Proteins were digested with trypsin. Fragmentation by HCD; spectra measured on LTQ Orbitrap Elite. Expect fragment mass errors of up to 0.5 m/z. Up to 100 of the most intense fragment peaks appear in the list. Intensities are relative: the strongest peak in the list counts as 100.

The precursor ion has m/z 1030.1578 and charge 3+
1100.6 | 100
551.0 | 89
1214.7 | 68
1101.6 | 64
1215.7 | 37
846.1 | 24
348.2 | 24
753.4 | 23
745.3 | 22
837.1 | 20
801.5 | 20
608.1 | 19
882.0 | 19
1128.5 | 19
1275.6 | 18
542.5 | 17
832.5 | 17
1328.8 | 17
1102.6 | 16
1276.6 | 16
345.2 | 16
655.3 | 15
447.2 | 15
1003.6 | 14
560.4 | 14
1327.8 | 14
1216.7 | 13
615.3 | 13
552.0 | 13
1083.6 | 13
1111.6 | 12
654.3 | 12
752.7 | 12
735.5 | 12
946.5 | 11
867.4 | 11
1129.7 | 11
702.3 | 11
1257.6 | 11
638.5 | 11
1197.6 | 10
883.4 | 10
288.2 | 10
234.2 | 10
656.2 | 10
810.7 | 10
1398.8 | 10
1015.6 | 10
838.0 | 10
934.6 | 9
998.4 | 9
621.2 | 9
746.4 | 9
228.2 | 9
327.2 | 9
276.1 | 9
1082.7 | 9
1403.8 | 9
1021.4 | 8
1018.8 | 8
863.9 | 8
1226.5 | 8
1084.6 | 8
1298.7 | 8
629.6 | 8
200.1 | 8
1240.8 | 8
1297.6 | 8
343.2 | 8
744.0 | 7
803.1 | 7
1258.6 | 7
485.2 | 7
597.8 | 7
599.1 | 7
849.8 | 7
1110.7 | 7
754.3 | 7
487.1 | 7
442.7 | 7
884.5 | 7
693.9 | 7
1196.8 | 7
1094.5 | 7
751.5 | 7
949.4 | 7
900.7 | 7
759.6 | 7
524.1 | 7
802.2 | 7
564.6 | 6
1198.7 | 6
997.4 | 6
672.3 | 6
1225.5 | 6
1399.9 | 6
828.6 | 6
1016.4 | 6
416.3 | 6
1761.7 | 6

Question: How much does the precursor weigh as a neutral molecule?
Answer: 3087.452 Da = 3 × (m/z − 1.00728).

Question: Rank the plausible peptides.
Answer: QVDTGNGPMDLFQTDAAINPGNSGGALVNSK (0.99)

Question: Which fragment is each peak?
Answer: 228.2 [b2], 234.2 [y2], 343.2 [b3], 348.2 [y3], 416.3 [a4], 447.2 [y4], 551.0 [y12 2+], 560.4 [y5], 608.1 [y13 2+], 615.3 [b6], 638.5 [b12 2+], 654.3 [b7-H2O], 655.3 [b7-NH3], 672.3 [b7], 735.5 [y16 2+], 745.3 [y8], 746.4 [y8 M+1], 801.5 [b15-H2O 2+], 810.7 [b15 2+], 832.5 [y9], 837.1 [b16-H2O 2+], 846.1 [b16 2+], 883.4 [b9-NH3], 884.5 [b9-NH3 M+1], 946.5 [y10], 997.4 [b10-H2O], 998.4 [b10-NH3], 1003.6 [y11], 1015.6 [b10], 1016.4 [b10 M+1], 1083.6 [y12-NH3], 1084.6 [y12-NH3 M+1], 1100.6 [y12], 1101.6 [y12 M+1], 1128.5 [b11], 1129.7 [b11 M+1], 1197.6 [y13-NH3], 1198.7 [y13-NH3 M+1], 1214.7 [y13], 1215.7 [y13 M+1], 1257.6 [b12-H2O], 1275.6 [b12], 1276.6 [b12 M+1], 1327.8 [y14], 1398.8 [y15], 1399.9 [y15 M+1], 1761.7 [b17]

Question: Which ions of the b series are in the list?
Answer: b2, b3, b6, b7, b10, b11, b12, b15, b16 and b17.

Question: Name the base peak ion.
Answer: m/z 1100.6: y12, the last 12 residues (PGNSGGALVNSK), charge 1+.

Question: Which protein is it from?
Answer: Peptidase S1 and S6 chymotrypsin/Hap (Ccel_2990, B8I8V2, Ruminiclostridium cellulolyticum), residues 259 to 289.

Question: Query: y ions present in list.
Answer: y2, y3, y4, y5, y8, y9, y10, y11, y12, y13, y14, y15 and y16.